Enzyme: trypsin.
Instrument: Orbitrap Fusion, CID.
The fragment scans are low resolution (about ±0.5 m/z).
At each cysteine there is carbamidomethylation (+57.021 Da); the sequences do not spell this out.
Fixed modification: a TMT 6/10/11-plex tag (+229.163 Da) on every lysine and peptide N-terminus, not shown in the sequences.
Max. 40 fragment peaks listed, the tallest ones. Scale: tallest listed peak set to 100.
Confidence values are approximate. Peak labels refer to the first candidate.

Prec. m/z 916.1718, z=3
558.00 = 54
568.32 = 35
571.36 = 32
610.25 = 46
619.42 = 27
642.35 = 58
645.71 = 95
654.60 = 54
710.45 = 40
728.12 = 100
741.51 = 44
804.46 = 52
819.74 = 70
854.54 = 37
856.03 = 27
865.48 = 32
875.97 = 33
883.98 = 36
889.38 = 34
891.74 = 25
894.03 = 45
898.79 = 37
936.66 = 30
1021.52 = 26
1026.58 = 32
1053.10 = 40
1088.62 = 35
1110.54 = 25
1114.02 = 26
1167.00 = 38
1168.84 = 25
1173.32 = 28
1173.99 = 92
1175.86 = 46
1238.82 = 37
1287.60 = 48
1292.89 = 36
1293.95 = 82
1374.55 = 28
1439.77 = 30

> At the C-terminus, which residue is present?
R = arginine.

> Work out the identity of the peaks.
- y5, 571.36
- y6 +A, 642.35
- y7 +V, 741.51
- y8 +L, 854.54
- y12, 1292.89
- y13 +F, 1439.77
- b4, 710.45
- b8(2+), 568.32
- b10(2+) +TA, 654.60
- b11(2+) +F, 728.12
- b14(2+) +PLL, 889.38
- b17(2+) +DLV, 1053.10
- b18(2+) +A, 1088.62
- b20(2+) +AV, 1173.99

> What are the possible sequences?
DLHDPSLQTAFPLLDLVAAVEPR (firm)

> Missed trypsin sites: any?
None.

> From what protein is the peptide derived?
Actin binding protein (PAPYR_5280, A0ABQ8UHQ0), residues 445 to 467.

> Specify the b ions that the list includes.
b4, b8, b10, b11, b14, b17, b18 and b20.